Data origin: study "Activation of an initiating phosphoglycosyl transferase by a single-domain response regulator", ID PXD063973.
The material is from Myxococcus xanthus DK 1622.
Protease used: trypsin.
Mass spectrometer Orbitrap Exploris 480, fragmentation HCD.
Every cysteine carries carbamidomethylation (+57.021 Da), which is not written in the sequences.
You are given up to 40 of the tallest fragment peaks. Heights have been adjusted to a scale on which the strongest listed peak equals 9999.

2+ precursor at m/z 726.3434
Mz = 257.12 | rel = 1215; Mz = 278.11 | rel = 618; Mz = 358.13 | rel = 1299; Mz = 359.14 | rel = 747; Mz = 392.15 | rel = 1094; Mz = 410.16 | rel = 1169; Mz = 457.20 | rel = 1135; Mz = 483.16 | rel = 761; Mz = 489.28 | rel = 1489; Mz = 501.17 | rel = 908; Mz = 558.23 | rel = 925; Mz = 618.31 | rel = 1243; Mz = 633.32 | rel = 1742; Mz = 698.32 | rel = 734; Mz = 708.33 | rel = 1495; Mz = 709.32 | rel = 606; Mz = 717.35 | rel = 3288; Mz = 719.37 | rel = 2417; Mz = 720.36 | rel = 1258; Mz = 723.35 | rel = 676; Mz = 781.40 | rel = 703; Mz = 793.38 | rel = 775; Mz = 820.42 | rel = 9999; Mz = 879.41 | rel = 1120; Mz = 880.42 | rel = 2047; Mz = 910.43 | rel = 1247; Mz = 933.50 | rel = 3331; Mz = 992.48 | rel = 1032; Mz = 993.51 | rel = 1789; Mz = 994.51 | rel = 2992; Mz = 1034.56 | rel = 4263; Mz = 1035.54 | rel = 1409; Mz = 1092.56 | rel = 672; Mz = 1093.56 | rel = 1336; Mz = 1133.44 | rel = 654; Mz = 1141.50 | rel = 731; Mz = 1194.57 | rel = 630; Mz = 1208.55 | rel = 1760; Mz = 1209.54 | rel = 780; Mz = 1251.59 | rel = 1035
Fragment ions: 489.28 y5, 618.31 y6, 719.37 y7, 820.42 y8, 933.50 y9, 1034.56 y10, 1194.57 y11, 1251.59 y12, 501.17 b5-H2O, 717.35 p-H2O^2+
Plausible peptides:
1) EAGCTITTEGSGLR: 99%
Modified residues: only the fixed ones
Chemical formula: C57H98N18O24S
Theoretical neutral mass: 1450.6722 Da
Precursor error: +0.0 ppm
Protein match: UDP-N-acetylglucosamine 1-carboxyvinyltransferase (murA, Q1D2Q7)
Position in protein: 271-284
Organism: Myxococcus xanthus